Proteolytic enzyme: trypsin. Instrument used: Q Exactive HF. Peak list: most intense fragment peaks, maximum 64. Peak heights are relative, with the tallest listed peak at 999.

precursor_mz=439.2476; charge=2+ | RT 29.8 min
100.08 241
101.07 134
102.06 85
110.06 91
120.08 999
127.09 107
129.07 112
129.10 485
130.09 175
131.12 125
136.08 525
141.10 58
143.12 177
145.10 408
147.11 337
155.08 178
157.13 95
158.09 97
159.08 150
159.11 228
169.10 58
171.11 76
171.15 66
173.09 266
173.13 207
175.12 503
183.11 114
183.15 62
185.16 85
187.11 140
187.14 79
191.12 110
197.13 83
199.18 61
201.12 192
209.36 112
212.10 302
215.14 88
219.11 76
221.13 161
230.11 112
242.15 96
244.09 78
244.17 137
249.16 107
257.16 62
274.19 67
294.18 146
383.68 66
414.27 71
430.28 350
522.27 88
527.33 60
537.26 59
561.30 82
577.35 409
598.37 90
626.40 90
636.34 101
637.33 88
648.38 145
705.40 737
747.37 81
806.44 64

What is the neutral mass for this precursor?
876.481 Da = 2 × (m/z − 1.00728).

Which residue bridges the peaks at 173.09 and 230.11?
A residue mass of 57.02, that of glycine (G), matches the observed gap of 57.02.

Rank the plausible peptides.
ATGAFGVVR
Confidence: 0.99

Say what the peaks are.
[(101.07, "internal GA-CO"), (120.08, "imm F"), (129.07, "internal GA"), (145.10, "a2"), (155.08, "b2-H2O"), (158.09, "y1-NH3"), (159.08, "internal TG"), (173.09, "b2"), (175.12, "y1"), (191.12, "internal AF-CO"), (212.10, "b3-H2O"), (219.11, "internal AF"), (230.11, "b3"), (257.16, "y2-NH3"), (274.19, "y2"), (430.28, "y4"), (577.35, "y5"), (648.38, "y6"), (705.40, "y7")]

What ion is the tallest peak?
m/z 120.08 is imm F: the immonium ion of phenylalanine.

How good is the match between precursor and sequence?
The theoretical m/z is 439.2482, which gives an error of -1.3 ppm.